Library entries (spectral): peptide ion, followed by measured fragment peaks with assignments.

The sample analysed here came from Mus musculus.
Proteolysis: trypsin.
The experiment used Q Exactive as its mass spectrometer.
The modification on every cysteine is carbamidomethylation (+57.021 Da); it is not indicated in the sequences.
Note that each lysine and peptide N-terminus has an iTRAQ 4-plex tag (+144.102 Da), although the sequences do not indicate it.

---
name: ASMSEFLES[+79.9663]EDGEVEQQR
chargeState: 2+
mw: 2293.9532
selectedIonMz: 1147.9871
mzs: [102.055, 110.072, 120.081, 129.066, 144.066, 145.109, 145.114, 158.092, 175.119, 188.150, 216.144, 217.082, 240.098, 268.140, 269.125, 275.182, 285.168, 286.152, 290.544, 291.215, 303.178, 358.220, 364.150, 374.180, 386.168, 388.214, 396.198, 404.209, 406.224, 416.208, 426.168, 431.236, 434.219, 493.257, 503.240, 521.252, 560.281, 570.299, 604.288, 622.299, 632.283, 650.294, 659.347, 769.366, 779.353, 797.362, 845.411, 910.444, 960.434, 1039.489, 1071.464, 1089.492, 1158.496, 1269.530, 1270.535, 1287.547, 1400.621, 1547.688, 1676.738, 1764.757, 1981.849, 1983.812]
intensities: [27, 113, 61, 29, 29, 236, 80, 109, 510, 220, 279, 34, 54, 35, 49, 42, 159, 56, 29, 101, 670, 155, 42, 31, 30, 120, 49, 40, 364, 163, 33, 366, 566, 147, 531, 369, 188, 41, 44, 193, 409, 999, 260, 201, 45, 630, 891, 130, 125, 35, 41, 39, 145, 55, 107, 297, 153, 157, 52, 48, 41, 40]
label: ["imm. E", null, "imm. F", null, null, "tag ion", null, "y1-NH3", "y1", "a1", "b1", "SE internal", null, null, null, "a2", "b2-H2O", "y2-NH3", null, null, "b2", null, "SEF internal", null, "EQQ internal", null, null, null, "a3", "b3-H2O", null, "y3", "b3", "a4", "b4-H2O", "b4", "y4", null, null, "a5", "b5-H2O", "b5", "y5", "a6", "b6-H2O", "b6", "y7", "b7", "y8", "b8", "y9-H2O", null, "y10-H3PO4", null, null, "y11-H3PO4", "y12-H3PO4", "y13-H3PO4", "y14-H3PO4", null, "y17-H3PO4", null]
ID confidence: 0.99

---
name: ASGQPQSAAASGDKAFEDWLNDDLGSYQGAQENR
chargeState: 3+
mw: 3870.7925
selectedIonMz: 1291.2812
mzs: [101.071, 101.088, 110.072, 112.087, 120.081, 130.065, 145.109, 145.114, 158.093, 159.092, 169.097, 175.119, 185.092, 188.150, 212.103, 216.145, 226.119, 226.833, 228.182, 272.136, 289.162, 291.215, 303.179, 313.151, 360.200, 377.227, 460.264, 470.247, 488.259, 497.322, 515.332, 546.263, 570.301, 603.321, 617.298, 674.319, 713.367, 735.382, 745.396, 782.397, 785.349, 800.401, 802.383, 808.418, 853.427, 871.434, 942.477, 965.440, 995.470, 1004.484, 1052.473, 1057.540, 1065.494, 1109.494, 1128.577, 1222.582, 1294.604, 1337.610, 1338.610, 1519.706, 1566.668, 1865.832, 1866.844, 1981.873]
intensities: [77, 45, 102, 46, 61, 42, 217, 68, 48, 27, 24, 175, 39, 123, 26, 182, 133, 24, 50, 60, 132, 61, 76, 51, 320, 418, 412, 53, 999, 23, 26, 58, 57, 47, 22, 163, 86, 84, 41, 34, 53, 61, 62, 71, 49, 49, 43, 79, 46, 51, 42, 44, 23, 142, 22, 184, 52, 103, 114, 61, 49, 67, 89, 24]
label: ["imm. Q", null, null, "imm. R-NH3", "imm. F", null, "tag ion", null, "y1-NH3", "imm. W", null, "y1", null, "a1", null, "b1", "QP internal", null, null, "y2-NH3", "y2", null, "b2", "PQS internal", "b3", null, "a4", "b4-H2O", "b4", null, null, "y4", null, null, "y5", "y6", "b6", null, null, "b7-H2O", "y7-NH3", "b7", "y7", "b15 2+", "b8-H2O", "b8", "b9", "y8", "b18-NH3 2+", null, "y9", null, null, "y10", null, "y11", null, "y12", "y12 M+1", null, "y14", "y16", "y16 M+1", null]
ID confidence: 0.90

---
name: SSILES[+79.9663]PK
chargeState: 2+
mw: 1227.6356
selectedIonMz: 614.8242
mzs: [101.071, 102.055, 110.072, 112.087, 113.453, 120.081, 128.082, 129.102, 136.076, 145.109, 145.114, 147.076, 157.098, 158.092, 163.118, 167.082, 169.097, 169.134, 173.128, 175.119, 197.128, 204.147, 228.184, 232.142, 244.130, 255.145, 272.172, 274.188, 287.008, 291.215, 296.123, 301.162, 312.156, 319.173, 370.258, 380.738, 384.237, 388.268, 402.248, 404.264, 414.248, 432.258, 439.278, 457.291, 485.284, 516.296, 516.329, 528.769, 545.341, 565.299, 565.343, 565.839, 568.322, 575.341, 586.334, 669.373, 674.383, 699.415, 743.404, 899.533, 968.559, 986.568]
intensities: [34, 42, 273, 40, 26, 39, 142, 41, 91, 352, 201, 28, 28, 27, 34, 30, 28, 27, 28, 248, 28, 43, 110, 119, 40, 41, 31, 30, 28, 412, 38, 86, 45, 286, 49, 39, 41, 999, 49, 330, 99, 486, 56, 155, 38, 101, 32, 30, 115, 30, 31, 290, 329, 89, 222, 33, 46, 148, 44, 92, 31, 320]
label: [null, "imm. E", null, null, null, null, null, null, null, "tag ion", null, null, null, null, null, null, null, null, null, null, null, "a1", null, "b1", null, null, null, "y1-NH3", null, "y1", null, "b2-H2O", null, "b2", "y2-H2O", null, null, "y2", null, "a3", "b3-H2O", "b3", null, "y3-H3PO4", null, null, null, null, "b4", null, null, "precursor-H3PO4 2+", null, null, "y4-H3PO4", null, "b5", "y5-H3PO4", "b6-H3PO4", "y7-H3PO4", null, null]
ID confidence: 0.99